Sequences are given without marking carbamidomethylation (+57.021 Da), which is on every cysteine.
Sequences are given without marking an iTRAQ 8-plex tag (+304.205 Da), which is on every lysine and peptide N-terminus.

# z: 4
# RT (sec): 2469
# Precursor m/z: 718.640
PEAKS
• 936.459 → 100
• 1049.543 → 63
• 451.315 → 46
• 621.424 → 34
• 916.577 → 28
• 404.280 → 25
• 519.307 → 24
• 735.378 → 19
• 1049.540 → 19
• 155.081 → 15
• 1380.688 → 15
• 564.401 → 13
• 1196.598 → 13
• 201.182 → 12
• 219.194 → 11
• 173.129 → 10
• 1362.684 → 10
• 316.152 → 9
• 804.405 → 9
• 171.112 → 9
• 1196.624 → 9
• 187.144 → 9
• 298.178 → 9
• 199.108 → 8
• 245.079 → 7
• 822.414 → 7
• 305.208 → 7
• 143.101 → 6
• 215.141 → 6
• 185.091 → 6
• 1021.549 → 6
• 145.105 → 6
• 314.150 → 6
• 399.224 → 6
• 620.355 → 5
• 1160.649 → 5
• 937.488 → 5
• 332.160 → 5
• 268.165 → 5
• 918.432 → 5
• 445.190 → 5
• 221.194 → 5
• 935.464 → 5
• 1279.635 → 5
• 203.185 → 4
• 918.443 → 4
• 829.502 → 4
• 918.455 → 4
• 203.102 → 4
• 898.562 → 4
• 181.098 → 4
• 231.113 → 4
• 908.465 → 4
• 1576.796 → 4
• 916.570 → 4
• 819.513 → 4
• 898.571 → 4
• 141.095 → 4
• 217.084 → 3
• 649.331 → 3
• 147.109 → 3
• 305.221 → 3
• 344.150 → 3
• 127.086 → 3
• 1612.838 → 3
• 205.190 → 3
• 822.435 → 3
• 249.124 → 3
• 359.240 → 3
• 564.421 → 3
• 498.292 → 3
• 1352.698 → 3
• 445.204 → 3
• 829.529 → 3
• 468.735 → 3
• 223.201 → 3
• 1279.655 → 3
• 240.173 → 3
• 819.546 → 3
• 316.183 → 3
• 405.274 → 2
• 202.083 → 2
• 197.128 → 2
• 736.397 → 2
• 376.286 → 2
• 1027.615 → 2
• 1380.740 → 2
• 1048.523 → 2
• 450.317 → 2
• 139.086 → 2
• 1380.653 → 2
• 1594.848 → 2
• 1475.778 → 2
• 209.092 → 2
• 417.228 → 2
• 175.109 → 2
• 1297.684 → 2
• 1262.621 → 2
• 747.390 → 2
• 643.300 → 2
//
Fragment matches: y1 +K 451.315 | y2 +L 564.401 | y3 +G 621.424 | y5 +TP 819.513 | y6 +P 916.577 | y8 +DE 1160.649 | b1 +V 404.280 | b2 +D 519.307 | b3 +T 620.355 | b4 +D 735.378 | b5 +S 822.414 | b6 +N 936.459 | b7 +L 1049.543 | b8 +F 1196.598 | b12 1612.838 | y6-18 898.562 | y7-18 1027.615 | b5-18 804.405 | b6-18 918.443 | b9-18 1279.655 | b10-18 1380.688 | b12-18 1594.848 | a1 376.286 | a6 908.465 | a7 1021.549 | internal PG-28 127.086 | internal PG 155.081 | internal GL 171.112 | internal TT-28 175.109 | internal PT-18 181.098 | internal TT-18 185.091 | internal PT 199.108 | internal SN 202.083 | internal TT 203.102 | internal DT 217.084 | internal FT-18 231.113 | internal DE 245.079 | internal FT 249.124 | internal PGL 268.165 | internal TVD 316.152 | internal TVDE 445.190
Putative peptide: VDTDSNLFTTITVDEPTPGLK
Conf.: very high
Not ruled out: none close
Modifications: only the fixed ones; Molecular formula: C113[13C]14H207N29[15N]2O43; Theoretical neutral mass: 2870.5374 Da; Bonds covered: 15 of 20; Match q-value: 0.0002; Order not fixed by the main ion series: T9-T12, D14-E15, T17-P18

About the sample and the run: Sample source (organism): Arachis hypogaea. Sample conditions: run type: fraction series; material: shell; extract: high-pH reversed-phase peptide fraction; itraq channels: mixed treatment conditions. Protease used: trypsin. These spectra were measured on TripleTOF 5600.